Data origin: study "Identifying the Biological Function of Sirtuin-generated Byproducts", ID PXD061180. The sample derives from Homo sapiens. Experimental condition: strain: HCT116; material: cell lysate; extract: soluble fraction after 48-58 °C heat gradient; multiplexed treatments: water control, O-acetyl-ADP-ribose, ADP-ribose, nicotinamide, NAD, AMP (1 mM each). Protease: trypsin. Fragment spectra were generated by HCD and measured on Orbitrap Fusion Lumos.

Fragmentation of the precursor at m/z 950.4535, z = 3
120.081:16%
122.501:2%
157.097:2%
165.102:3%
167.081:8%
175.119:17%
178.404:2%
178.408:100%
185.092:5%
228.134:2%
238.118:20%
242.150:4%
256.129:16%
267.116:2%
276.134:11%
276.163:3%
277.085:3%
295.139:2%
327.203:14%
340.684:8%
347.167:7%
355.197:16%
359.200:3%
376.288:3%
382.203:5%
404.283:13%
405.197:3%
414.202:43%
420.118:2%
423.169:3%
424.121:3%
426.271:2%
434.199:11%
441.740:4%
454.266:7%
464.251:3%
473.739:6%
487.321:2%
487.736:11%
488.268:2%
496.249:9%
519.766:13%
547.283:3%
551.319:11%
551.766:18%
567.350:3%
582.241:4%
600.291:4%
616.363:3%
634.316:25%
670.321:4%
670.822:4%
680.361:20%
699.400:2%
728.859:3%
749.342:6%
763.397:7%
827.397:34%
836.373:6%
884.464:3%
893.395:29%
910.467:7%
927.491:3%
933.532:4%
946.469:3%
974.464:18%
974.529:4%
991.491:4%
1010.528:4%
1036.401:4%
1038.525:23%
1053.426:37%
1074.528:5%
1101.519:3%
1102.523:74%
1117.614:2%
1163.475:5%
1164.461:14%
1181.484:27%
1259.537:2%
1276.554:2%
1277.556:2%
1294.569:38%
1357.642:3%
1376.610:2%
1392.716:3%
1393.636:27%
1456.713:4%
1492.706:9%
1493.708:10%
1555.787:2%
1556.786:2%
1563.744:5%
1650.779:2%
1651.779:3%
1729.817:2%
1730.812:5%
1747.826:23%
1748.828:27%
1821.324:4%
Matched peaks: 175.119 y(1); 347.167 y(3); 434.199 y(4); 547.283 y(5); 634.316 y(6); 749.342 y(7); 836.373 y(8); 893.395 y(9); 1053.426 y(10); 1181.484 y(11); 1294.569 y(12); 1393.636 y(13); 1492.706 y(14); 1563.744 y(15); 1650.779 y(16); 1747.826 y(17); 404.283 b(1); 551.319 b(2); 680.361 b(3); 827.397 b(4); 974.464 b(5); 1102.523 b(6); 1357.642 b(9); 1456.713 b(10); 1555.787 b(11); 1036.401 y(10)-NH3; 1163.475 y(11)-H2O; 1164.461 y(11)-NH3; 582.241 y(11)-H2O 2+; 1276.554 y(12)-H2O; 1376.610 y(13)-NH3; 1729.817 y(17)-H2O; 1730.812 y(17)-NH3; 487.321 b(2)-CH4SO; 616.363 b(3)-CH4SO; 763.397 b(4)-CH4SO; 910.467 b(5)-CH4SO; 1038.525 b(6)-CH4SO; 1392.716 b(10)-CH4SO; 376.288 a(1); 946.469 a(5); 1074.528 a(6); 157.097 PS-CO internal; 167.081 PS-H2O internal; 185.092 PS internal; 238.118 PSA-H2O internal; 242.150 LQ internal; 256.129 PSA internal; 276.134 FQ internal; 277.085 M[Oxidation]E internal; 355.197 PSAV internal; 420.118 C[Carbamidomethyl]GSD internal; 423.169 M[Oxidation]FQ internal; 424.121 M[Oxidation]EM[Oxidation] internal; 454.266 PSAVV internal; 567.350 PSAVVL internal; 120.081 immonium F; 1277.556 y(12)-H2O 13C; 1493.708 y(14) 13C; 1556.786 b(11) 13C; 1651.779 y(16) 13C; 1748.828 y(17) 13C
Best hit: [TMTpro]-VM[Oxidation]EM[Oxidation]FQPSAVVLQC[Carbamidomethyl]GSDSLSGDR
Est. probability: 99%
Mods: a TMTpro tag on the N-terminus, oxidation on M2, oxidation on M4 and carbamidomethylation on C14; Calculated monoisotopic mass: 2848.3366 Da; Mass error: +0.7 ppm; Intensity explained: 69%